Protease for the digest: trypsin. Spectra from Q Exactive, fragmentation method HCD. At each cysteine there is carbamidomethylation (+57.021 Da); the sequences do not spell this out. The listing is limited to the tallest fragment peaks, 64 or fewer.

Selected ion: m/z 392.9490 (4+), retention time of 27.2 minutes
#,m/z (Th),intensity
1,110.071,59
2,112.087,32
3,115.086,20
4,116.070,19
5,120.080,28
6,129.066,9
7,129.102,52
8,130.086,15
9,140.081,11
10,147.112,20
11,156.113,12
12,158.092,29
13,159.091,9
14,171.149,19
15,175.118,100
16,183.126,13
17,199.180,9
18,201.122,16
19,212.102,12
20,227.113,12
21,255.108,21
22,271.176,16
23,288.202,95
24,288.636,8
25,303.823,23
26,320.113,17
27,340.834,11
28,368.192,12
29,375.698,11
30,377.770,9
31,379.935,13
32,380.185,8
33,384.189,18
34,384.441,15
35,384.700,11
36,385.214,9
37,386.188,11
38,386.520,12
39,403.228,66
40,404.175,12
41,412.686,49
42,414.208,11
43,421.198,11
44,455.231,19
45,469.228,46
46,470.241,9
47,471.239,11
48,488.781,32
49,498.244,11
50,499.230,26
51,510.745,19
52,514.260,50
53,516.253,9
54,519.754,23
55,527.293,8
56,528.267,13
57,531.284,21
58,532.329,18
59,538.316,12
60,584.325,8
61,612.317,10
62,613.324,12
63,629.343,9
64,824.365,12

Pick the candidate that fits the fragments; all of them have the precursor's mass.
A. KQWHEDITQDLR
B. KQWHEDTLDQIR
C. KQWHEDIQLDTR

Answer: A
b and y ions matched to peaks: 8 for A, 6 for B and 4 for C.

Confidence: 99%
Fragment assignments: 110.071 Imm-H, 112.087 Imm-R-NH3, 120.080 b(2)-H2O++, 158.092 y(1)-NH3, 159.091 Imm-W, 175.118 y(1), 271.176 y(2)-NH3, 288.202 y(2), 385.214 y(3)-H2O, 403.228 y(3), 404.175 b(6)-NH3++, 412.686 b(6)++, 469.228 b(7)++, 510.745 b(8)-H2O++, 514.260 y(4)-NH3, 519.754 b(8)++, 531.284 y(4), 824.365 b(6)